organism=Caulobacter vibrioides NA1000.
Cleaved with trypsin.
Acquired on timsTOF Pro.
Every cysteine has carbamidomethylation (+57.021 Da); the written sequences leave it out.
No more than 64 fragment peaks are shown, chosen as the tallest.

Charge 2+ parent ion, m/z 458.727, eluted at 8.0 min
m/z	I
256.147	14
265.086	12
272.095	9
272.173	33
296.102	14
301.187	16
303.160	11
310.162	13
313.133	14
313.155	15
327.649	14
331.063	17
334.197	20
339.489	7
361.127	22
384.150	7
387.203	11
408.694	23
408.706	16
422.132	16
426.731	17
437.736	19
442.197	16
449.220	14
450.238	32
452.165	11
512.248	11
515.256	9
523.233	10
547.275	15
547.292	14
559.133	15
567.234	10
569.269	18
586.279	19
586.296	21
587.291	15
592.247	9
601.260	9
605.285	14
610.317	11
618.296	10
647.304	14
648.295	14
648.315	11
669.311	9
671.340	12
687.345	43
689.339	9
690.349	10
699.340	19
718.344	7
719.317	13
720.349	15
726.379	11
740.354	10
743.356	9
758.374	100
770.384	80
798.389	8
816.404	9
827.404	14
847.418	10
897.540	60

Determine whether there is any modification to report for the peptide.
Nope.

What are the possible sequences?
1) ASATAQDPR (prob. 0.99)

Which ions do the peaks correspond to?
272.173,y2
313.155,b4-H2O
387.203,y3
512.248,b6-H2O
515.256,y4
569.269,y5-NH3
586.296,y5
687.345,y6
740.354,y7-H2O
758.374,y7
827.404,y8-H2O